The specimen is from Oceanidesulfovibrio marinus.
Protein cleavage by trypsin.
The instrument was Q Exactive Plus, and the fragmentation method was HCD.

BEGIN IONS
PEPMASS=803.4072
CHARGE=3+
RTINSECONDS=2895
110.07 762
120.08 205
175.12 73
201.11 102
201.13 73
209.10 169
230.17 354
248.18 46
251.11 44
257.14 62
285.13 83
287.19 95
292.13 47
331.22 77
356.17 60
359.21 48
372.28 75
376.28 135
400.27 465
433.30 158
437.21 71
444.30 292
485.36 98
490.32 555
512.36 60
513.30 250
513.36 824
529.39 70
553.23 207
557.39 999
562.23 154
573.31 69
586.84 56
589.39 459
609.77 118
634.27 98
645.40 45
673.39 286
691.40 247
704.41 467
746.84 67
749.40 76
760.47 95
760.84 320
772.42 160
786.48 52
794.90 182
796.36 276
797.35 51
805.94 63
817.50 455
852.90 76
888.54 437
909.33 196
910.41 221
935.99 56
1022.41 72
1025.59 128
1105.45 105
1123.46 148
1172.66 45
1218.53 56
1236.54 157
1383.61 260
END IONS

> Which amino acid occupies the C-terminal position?
Lysine (K).

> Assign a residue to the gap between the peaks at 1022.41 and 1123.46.
Gap 101.05: threonine (T), residue mass 101.05.

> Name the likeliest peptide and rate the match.
  (tmt)-EC(cam)DC(cam)DLTLFHALDVGGK(tmt) - 99%

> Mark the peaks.
immonium H (110.07), immonium F (120.08), int. HA (209.10), intact tag (230.17), int. FH-CO (257.14), int. FH (285.13), a_1 (331.22), int. FHA (356.17), b_1 (359.21), y_1 (376.28), y_2 (433.30), int. HALD (437.21), y_3 (490.32), y_8²⁺ (513.30), y_9²⁺ (586.84), y_4 (589.39), b_3 (634.27), y_5 (704.41), b_10²⁺ (760.84), b_11²⁺ (796.36), y_6 (817.50), b_12²⁺ (852.90), y_7 (888.54), b_5 (909.33), b_13²⁺ (910.41), b_6 (1022.41), y_8 (1025.59), b_7-H2O (1105.45), b_7 (1123.46), y_9 (1172.66), b_8-H2O (1218.53), b_8 (1236.54), b_9 (1383.61)

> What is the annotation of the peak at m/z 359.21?
That's b_1 at m/z 359.21, in other words the first residue (E), charge 1+.

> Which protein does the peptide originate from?
Universal stress protein (E8L03_05005, A0ABX6NCL1), residues 187 to 203; number of other genes with the same peptide: 1.

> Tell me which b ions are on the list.
b1, b3, b5, b6, b7, b8, b9, b10, b11, b12 and b13.